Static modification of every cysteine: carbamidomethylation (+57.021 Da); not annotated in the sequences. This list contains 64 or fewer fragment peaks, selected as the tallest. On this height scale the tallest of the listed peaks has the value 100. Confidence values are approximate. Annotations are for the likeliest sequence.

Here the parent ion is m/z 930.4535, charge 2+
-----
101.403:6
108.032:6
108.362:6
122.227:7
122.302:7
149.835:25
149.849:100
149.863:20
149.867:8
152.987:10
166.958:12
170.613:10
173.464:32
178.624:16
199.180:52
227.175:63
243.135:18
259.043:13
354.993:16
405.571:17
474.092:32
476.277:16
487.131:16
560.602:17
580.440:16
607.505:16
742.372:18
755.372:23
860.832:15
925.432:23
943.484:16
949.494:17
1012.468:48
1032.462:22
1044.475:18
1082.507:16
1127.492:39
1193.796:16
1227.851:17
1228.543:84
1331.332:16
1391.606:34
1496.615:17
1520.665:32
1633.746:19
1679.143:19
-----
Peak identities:
| m/z | ion |
|---|---|
| 925.432 | y6 |
| 1012.468 | y7 +S |
| 1127.492 | y8 +D |
| 1228.543 | y9 +T |
| 1391.606 | y10 +Y |
| 1520.665 | y11 +E |
| 1633.746 | y12 +L |
| 227.175 | b2 +LL |
| 199.180 | a2 |
Top hit: LLLEYTDSSYEEK(gg)R
Confidence: 99%
Mods: a diglycine remnant of ubiquitin on K13 | Theoretical neutral mass: 1858.8949 Da | Error: -1.3 ppm | Bond coverage: 7 of 13 | Measured neutral mass: 1858.892 Da | Residues the ladder does not order: S9-R14

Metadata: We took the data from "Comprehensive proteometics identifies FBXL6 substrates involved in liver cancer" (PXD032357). Sampled organism(s): Mus musculus. Recorded for this sample: material: liver tissue; health: hepatocellular carcinoma. Peptides were generated by digestion with trypsin. Measured on Orbitrap Fusion (HCD).